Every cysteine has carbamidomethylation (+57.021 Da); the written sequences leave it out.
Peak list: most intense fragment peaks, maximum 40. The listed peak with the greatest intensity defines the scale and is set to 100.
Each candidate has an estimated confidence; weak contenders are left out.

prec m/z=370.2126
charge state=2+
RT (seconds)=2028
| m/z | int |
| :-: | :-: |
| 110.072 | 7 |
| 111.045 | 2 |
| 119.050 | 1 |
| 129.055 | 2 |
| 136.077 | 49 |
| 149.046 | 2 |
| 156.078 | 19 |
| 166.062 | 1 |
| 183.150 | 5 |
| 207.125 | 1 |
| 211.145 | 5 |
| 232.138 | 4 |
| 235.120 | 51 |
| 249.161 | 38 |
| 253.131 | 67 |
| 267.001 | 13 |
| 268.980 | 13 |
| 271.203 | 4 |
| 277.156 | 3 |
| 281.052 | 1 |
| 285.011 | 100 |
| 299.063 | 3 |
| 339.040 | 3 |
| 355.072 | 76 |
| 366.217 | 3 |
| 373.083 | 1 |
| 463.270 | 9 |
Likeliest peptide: IYPLPH - 90%
Elemental formula: C37H54N8O8
Precursor error: +5.7 ppm
Intensity explained: 54%
Cleavages seen: 4 of 5
Measured neutral mass: 738.411 Da
Stretches of unproven order: I1-Y2
Assigned peaks: y2 (253.131), y2-H2O (235.120), imm Y (136.077), a2 (249.161), y1 (156.078), y4 (463.270), imm H (110.072), int. PL (211.145), int. PL-CO (183.150), y4++ (232.138), b2 (277.156), y3 (366.217)

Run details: Organism: Homo sapiens. How were the ions fragmented? By HCD.